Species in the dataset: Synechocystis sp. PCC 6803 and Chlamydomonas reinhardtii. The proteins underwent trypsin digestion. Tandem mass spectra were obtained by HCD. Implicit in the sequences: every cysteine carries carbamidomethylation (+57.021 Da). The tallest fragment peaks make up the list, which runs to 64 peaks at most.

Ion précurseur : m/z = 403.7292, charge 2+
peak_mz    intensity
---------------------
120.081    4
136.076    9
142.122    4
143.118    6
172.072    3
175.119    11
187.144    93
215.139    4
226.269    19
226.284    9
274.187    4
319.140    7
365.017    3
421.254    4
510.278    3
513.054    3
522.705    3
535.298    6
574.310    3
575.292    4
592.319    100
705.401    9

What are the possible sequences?
TLGNFVR
Estimated probability: 99%

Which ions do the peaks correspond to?
592.32 [y5] | 187.14 [a2] | 175.12 [y1] | 705.40 [y6] | 319.14 [int(GNF)] | 535.30 [y4] | 421.25 [y3] | 215.14 [b2] | 274.19 [y2] | 120.08 [F immonium] | 575.29 [y5-NH3] | 172.07 [int(GN)]

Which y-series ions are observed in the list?
y1, y2, y3, y4, y5 and y6.

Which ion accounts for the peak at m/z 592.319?
For m/z 592.319, the assignment is y5: the last 5 residues (GNFVR), charge 1+.